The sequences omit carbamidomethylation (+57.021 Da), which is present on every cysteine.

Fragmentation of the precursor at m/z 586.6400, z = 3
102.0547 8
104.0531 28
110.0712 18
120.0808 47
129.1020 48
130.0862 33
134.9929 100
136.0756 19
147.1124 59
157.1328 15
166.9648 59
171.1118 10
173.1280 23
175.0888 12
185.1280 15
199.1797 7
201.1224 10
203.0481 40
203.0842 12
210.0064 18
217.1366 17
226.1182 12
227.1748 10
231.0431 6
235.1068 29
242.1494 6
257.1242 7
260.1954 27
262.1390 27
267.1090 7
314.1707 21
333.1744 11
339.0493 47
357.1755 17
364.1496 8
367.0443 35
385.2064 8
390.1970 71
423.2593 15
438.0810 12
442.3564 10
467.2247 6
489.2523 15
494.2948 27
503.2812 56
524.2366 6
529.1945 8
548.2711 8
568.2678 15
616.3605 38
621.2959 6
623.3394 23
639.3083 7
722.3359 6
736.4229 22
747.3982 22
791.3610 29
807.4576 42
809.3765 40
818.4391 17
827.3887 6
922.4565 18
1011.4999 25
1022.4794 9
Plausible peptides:
- SIEHTATSLAMIIGADK (99%)
Modifications: none
Molecular formula: C75H128N20O26S
Precursor error: -2.7 ppm
Matched intensity: 43%
Bond coverage: 13 of 16
Neutral mass: 1756.898 Da
Residues the ladder does not order: S1-I2, E3-H4, T7-S8
Fragment annotation:
102.0547 8 immonium E
104.0531 28 immonium M
110.0712 18 immonium H
120.0808 47 ?
129.1020 48 y1-H2O
130.0862 33 y1-NH3
134.9929 100 ?
136.0756 19 ?
147.1124 59 y1
157.1328 15 ?
166.9648 59 ?
171.1118 10 ?
173.1280 23 a2
175.0888 12 ?
185.1280 15 ?
199.1797 7 ?
201.1224 10 b2
203.0481 40 ?
203.0842 12 ?
210.0064 18 ?
217.1366 17 ?
226.1182 12 ?
227.1748 10 ?
231.0431 6 ?
235.1068 29 ?
242.1494 6 int(IGA)
257.1242 7 ?
260.1954 27 ?
262.1390 27 y2
267.1090 7 ?
314.1707 21 ?
333.1744 11 y3
339.0493 47 ?
357.1755 17 int(IGAD)
364.1496 8 ?
367.0443 35 ?
385.2064 8 ?
390.1970 71 y4
423.2593 15 ?
438.0810 12 ?
442.3564 10 ?
467.2247 6 b4
489.2523 15 ?
494.2948 27 ?
503.2812 56 y5
524.2366 6 ?
529.1945 8 ?
548.2711 8 ?
568.2678 15 b5
616.3605 38 y6
621.2959 6 b6-H2O
623.3394 23 ?
639.3083 7 b6
722.3359 6 b7-H2O
736.4229 22 ?
747.3982 22 y7
791.3610 29 ?
807.4576 42 ?
809.3765 40 b8-H2O
818.4391 17 y8
827.3887 6 b8
922.4565 18 b9-H2O
1011.4999 25 b10
1022.4794 9 ?

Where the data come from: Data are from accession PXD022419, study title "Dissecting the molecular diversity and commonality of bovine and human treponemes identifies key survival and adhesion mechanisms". Recorded for this sample: material: cell pellet. Protein digestion was performed with trypsin. MS used: Q Exactive.